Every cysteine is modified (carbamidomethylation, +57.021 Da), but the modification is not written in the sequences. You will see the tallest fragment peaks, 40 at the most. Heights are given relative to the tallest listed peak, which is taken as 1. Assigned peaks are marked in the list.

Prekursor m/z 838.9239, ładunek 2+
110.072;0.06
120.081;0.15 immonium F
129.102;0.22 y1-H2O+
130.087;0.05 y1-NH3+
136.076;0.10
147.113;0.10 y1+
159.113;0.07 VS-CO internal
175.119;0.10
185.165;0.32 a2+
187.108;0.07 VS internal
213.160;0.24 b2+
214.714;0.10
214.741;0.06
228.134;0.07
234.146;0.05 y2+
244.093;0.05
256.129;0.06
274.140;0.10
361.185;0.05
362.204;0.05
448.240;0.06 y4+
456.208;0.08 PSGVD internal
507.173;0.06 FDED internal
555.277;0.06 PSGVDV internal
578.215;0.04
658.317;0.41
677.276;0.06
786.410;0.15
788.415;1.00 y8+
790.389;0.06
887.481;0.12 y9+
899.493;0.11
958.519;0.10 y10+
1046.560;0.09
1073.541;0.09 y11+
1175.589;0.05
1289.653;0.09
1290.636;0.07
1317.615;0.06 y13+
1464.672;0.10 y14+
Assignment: IVFDEDAVPSGVDVSK
Estimated probability: 0.99
Elemental formula: C74H117N17O27
Calculated mass: 1675.8305 Da
Share of listed intensity explained: 61%
Backbone bonds with an ion: 9 of 15
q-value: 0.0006
Protein match: Plastocyanin (LOC100827604, I1H252)
Position in protein: 98-113
Observed mass: 1675.833 Da
Peptide ends: one end was not made by the enzyme
Residues the ladder does not order: I1-V2, D4-E5, P9-V12, D13-V14

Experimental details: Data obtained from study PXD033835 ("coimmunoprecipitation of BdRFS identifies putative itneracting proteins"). The sample derives from Brachypodium distachyon. Experimental condition: material: leaf; health: healthy; extract: co-immunoprecipitation eluate, in-gel trypsin digest. Enzymatic digestion was performed using trypsin. The instrument used was Q Exactive HF. Processing: isotope clusters collapsed and converted to charge 1; other peaks left as measured.